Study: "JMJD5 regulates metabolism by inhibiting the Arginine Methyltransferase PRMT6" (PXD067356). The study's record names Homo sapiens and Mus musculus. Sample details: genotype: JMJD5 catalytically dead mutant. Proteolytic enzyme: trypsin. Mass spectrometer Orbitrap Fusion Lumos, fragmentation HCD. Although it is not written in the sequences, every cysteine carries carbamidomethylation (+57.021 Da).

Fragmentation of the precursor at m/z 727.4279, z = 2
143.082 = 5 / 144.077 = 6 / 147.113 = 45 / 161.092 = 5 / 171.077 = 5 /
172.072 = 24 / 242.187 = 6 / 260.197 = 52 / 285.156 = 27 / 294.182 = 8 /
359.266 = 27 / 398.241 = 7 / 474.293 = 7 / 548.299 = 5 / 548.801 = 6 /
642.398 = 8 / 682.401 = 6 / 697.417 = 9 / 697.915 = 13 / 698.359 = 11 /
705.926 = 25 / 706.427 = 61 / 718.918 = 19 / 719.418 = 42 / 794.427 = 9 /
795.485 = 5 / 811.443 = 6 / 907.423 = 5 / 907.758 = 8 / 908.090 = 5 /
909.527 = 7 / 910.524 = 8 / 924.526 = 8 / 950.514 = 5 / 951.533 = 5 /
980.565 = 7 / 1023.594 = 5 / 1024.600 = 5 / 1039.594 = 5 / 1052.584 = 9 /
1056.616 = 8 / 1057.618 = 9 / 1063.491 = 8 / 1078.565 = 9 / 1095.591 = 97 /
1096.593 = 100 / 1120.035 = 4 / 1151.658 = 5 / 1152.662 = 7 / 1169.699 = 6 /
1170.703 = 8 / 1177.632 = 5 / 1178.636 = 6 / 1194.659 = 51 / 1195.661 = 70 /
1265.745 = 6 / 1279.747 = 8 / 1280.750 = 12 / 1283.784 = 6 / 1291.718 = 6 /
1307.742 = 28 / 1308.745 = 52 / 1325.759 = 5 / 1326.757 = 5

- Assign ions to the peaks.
  147.11: y1, 260.20: y2, 359.27: y3, 474.29: y4, 1056.62: y9, 1169.70: y10, 172.07: b1, 285.16: b2, 398.24: b3, 682.40: b5, 795.49: b6, 909.53: b7, 980.57: b8, 1095.59: b9, 548.30: b9^2, 1194.66: b10, 1307.74: b11, 242.19: y2-18, 1039.59: y9-17, 1078.57: b9-17, 1177.63: b10-17, 144.08: a1, 1279.75: a11, 718.92: prec-17^2, 548.80: b9^2 13C, 1057.62: y9 13C, 1096.59: b9 13C, 1170.70: y10 13C, 1178.64: b10-17 13C, 1195.66: b10 13C, 1280.75: a11 13C

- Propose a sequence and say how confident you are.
  [Carbamyl]-QLIQRLNADVLK - highly likely, 90%

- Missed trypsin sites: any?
  1 skipped, after R5.

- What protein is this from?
  GTPase-activating protein and VPS9 domain-containing protein 1 (GAPVD1, Q14C86, Homo sapiens), residues 25 to 36 (shared; other genes: 1).